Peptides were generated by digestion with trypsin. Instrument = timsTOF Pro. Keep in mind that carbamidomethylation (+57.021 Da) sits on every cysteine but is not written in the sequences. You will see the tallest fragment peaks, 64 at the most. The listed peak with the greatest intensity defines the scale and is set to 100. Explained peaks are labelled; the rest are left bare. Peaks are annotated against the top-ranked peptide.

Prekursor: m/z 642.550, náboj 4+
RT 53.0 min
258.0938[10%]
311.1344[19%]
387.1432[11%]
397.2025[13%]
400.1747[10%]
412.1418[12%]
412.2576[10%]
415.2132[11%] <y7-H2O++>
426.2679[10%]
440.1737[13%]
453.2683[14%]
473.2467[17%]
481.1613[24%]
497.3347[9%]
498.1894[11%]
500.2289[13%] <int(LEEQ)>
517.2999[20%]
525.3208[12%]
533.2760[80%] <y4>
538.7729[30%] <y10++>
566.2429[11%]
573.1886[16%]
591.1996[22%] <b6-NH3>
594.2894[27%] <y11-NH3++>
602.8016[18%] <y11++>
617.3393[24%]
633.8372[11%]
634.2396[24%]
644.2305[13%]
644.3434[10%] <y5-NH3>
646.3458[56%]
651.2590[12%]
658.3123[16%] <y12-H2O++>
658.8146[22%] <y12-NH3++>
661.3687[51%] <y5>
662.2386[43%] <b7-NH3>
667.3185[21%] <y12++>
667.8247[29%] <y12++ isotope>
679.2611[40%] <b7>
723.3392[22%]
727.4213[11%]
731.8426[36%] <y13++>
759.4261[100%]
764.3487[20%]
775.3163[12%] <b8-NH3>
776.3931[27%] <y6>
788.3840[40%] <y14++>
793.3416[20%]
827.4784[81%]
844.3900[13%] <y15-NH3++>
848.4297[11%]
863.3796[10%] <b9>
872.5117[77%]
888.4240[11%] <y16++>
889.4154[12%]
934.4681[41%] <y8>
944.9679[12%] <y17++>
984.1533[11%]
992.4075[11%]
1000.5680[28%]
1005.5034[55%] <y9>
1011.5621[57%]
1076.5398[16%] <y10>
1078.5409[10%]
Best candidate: YSNDGAALAELEEQAASADKPNFR (near certain, 99%)
Modified residues: none
Formula: C109H167N31O41
Calculated mass: 2566.1936 Da
Intensity explained: 45%
Backbone bonds with an ion: 13 of 23
Order taken from the database: Y1-A7, S17-A18, P21-R24
Further peaks fit a co-eluting peptide: VALQLLETAVAR, charge 2, m/z 642.38; its peaks: y6 646.3458, y7 759.4261, y8 872.5117, y9 1000.5680